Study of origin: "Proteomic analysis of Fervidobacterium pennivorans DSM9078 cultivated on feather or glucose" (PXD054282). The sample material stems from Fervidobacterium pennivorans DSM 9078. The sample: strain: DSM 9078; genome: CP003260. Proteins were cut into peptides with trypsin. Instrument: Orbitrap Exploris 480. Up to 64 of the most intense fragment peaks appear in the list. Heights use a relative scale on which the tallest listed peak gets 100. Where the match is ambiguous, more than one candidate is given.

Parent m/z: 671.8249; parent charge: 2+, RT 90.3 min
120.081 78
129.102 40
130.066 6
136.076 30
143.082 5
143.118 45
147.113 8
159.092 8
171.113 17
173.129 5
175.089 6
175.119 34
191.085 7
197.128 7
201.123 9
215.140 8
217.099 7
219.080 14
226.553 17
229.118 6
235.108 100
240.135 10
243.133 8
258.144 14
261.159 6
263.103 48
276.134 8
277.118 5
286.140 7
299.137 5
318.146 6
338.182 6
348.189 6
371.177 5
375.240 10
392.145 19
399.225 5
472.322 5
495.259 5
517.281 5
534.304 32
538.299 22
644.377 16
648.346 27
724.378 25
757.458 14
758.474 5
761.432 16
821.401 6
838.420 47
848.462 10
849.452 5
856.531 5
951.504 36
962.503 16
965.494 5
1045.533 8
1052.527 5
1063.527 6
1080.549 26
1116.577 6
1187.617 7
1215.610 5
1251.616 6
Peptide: DFELNWYTVR
Estimated confidence: almost certain, 99%
Modifications: none | Elemental formula: C63H87N15O18 | Theoretical neutral mass: 1341.6354 Da | Bonds covered: 6 of 9 | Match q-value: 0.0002 | Protein: Beta-glucosidase/6-phospho-beta-glucosidase/beta-galactosidase (Ferpe_1843, H9UEF1) | Position in protein: 309-318 | Protein's organism: Fervidobacterium pennivorans | Measured neutral mass: 1341.635 Da | Order taken from the database: D1-F2, Y7-V9
Labelled peaks:
175.119  y1+
538.299  y4+
724.378  y5+
838.420  y6+
951.504  y7+
1080.549  y8+
263.103  b2+
392.145  b3+
821.401  y6-NH3+
1063.527  y8-NH3+
235.108  a2+
173.129  int. TV-CO
201.123  int. TV
215.140  int. EL-CO
243.133  int. EL
277.118  int. FE
120.081  imm F
136.076  imm Y
159.092  imm W
Probable co-eluting peptide: GISMVFQAAM[Oxidation]NSLNPVYR (3+, m/z 672.00): b2+ 171.113, b3+ 258.144, y2+ 338.182, y4+ 534.304, y5+ 648.346, y6+ 761.432, y7+ 848.462, y8+ 962.503, y11+ 1251.616